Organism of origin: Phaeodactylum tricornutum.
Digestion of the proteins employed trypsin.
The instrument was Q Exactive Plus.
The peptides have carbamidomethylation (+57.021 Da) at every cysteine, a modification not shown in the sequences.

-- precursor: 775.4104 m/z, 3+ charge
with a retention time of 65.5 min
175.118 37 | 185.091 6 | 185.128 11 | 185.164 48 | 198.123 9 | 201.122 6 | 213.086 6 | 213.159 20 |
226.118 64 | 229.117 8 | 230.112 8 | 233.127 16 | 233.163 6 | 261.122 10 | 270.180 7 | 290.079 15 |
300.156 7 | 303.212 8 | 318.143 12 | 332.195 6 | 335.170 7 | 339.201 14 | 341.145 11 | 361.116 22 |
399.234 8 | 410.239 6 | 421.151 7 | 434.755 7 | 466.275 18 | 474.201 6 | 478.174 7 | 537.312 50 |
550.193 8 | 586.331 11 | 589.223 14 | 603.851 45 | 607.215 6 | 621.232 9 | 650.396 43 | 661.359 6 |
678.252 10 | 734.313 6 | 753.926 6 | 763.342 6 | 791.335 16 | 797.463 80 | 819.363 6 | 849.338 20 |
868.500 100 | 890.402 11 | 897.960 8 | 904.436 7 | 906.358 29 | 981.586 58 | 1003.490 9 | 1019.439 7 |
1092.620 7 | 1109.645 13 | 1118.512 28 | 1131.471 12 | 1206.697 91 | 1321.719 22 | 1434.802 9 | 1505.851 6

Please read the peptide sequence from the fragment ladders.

The precursor at m/z 775.4104, charge 3+, has a neutral mass of 2323.209 Da.

Here is the y series, read from the C-terminus and starting from water plus a proton (19.018):
y1 175.118: +156.100 = R
y2 303.212: +128.094 = K
y3 466.275: +163.063 = Y
y4 537.312: +71.037 = A
y5 650.396: +113.084 = L/I
y6 797.463: +147.067 = F
y7 868.500: +71.037 = A
y8 981.586: +113.086 = L/I
y9 1109.645: +128.059 = Q
y10 1206.697: +97.052 = P
y11 1321.719: +115.022 = D
y12 1434.802: +113.083 = L/I
y13 1505.851: +71.049 = A
MH+ minus the last y ion: 818.37 = residues not identified by this step

b ladder as read from the N-terminus, with a proton (1.007) as the base:
b2 213.159: +212.152 = a gap consistent with L/I + V
b3 270.180: +57.021 = G
b ion 819.363: +549.183 = residues not identified by this step
b ion 890.402: +71.039 = A
b ion 1003.490: +113.088 = L/I
b ion 1118.512: +115.022 = D

Together the steps give <gap 212.152>G<gap 549.183>ALDPQLAFLAYKR, with each open stretch written as its mass. I and L are not distinguished.

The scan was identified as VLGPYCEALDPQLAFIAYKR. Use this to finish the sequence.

212.152 Da is VL, whose residues add up to 212.152.
549.183 Da is PYC[+57.0215]E, whose residues add up to 549.189.
Its calculated mass is 2323.203 Da, and the precursor gives 2323.209.

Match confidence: 99%
Peak assignments: 175.118 y_1 | 185.091 internal DP-CO | 185.128 internal AL | 185.164 a_2 | 198.123 internal PQ-CO | 201.122 internal LD-CO | 213.086 internal DP | 213.159 b_2 | 226.118 internal PQ | 229.117 internal LD | 233.127 internal PY-CO | 261.122 internal PY | 270.180 b_3 | 290.079 internal CE | 300.156 internal ALD | 303.212 y_2 | 318.143 internal GPY | 332.195 internal LAF | 339.201 internal PQL | 341.145 internal DPQ | 361.116 internal CEA | 399.234 y_6++ | 410.239 internal PQLA | 421.151 internal PYC | 434.755 y_7++ | 466.275 y_3 | 474.201 internal CEAL | 478.174 internal GPYC | 537.312 y_4 | 550.193 internal PYCE | 603.851 y_10++ | 621.232 internal PYCEA | 650.396 y_5 | 661.359 y_11++ | 734.313 internal PYCEAL | 797.463 y_6 | 819.363 b_7 | 868.500 y_7 | 890.402 b_8 | 897.960 y_15++ | 981.586 y_8 | 1003.490 b_9 | 1092.620 y_9-NH3 | 1109.645 y_9 | 1118.512 b_10 | 1206.697 y_10 | 1321.719 y_11 | 1434.802 y_12 | 1505.851 y_13